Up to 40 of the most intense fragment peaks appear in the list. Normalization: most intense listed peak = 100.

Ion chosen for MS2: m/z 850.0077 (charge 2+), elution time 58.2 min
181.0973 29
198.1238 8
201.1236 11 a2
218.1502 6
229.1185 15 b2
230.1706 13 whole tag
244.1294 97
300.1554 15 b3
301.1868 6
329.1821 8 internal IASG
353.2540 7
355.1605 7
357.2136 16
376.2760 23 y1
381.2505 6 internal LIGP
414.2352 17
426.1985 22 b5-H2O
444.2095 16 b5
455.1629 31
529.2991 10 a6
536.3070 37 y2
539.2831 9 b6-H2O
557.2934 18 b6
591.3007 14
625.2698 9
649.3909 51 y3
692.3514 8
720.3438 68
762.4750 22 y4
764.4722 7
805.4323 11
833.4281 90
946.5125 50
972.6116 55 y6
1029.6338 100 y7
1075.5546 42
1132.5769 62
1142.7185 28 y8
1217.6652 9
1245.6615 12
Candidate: DIASGLIGPLILC(+57.02)K(+229.16)
Est. probability: 99%
Also possible: n/a
Precursor mass error: +3.3 ppm
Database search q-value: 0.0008
Protein: Ceruloplasmin (Cp, Q61147)
Observed mass: 1698.001 Da
Residues whose order the peaks leave open: D1-I2, S4-G5, P9-L10

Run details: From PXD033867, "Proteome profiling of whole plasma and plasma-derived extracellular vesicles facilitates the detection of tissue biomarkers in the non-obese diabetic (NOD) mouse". The biological material was derived from Mus musculus. Conditions of this sample: strain: NOD; fraction: HiRIEF fraction 02. Digestion: trypsin. Instrument = Q Exactive HF; fragmentation = HCD.